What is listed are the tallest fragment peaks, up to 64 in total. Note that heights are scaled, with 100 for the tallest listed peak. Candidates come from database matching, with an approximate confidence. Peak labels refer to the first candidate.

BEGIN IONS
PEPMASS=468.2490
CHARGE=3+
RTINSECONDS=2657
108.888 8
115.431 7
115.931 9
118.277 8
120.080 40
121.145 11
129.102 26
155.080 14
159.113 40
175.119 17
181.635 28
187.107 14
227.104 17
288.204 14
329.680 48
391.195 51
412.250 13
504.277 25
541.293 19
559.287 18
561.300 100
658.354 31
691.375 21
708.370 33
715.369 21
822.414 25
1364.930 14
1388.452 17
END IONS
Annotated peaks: 175.119 is y1 +R | 391.195 is y3 +SE | 504.277 is y4 +I | 561.300 is y5 +G | 658.354 is y6 +P | 329.680 is y6^2+ | 715.369 is y7 +G | 187.107 is b2 +SV | 412.250 is b4 +KP | 541.293 is b5 +E | 159.113 is a2 | 155.080 is int GP | 227.104 is int PE | 120.080 is immonium F
Best candidate: SVKPEFGPGISER - 99%
Modified residues: none; Monoisotopic mass: 1401.7252 Da; Share of listed intensity explained: 65%; Bond coverage: 9 of 12; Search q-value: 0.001; Source protein: Amidase 1 (AMI1, Q9FR37); Location: 299-311; Species: Arabidopsis thaliana; Measured neutral mass: 1401.725 Da; Termini: one end was not made by the enzyme

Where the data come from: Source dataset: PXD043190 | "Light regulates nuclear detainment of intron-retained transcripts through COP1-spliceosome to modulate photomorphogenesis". Sample from Arabidopsis thaliana. Experimental condition: genotype: DCS1 overexpression (YFP tag); treatment: immunoprecipitation bait DCS1 (YFP tag). Digested with trypsin. Instrument: Orbitrap Fusion; fragmentation: HCD.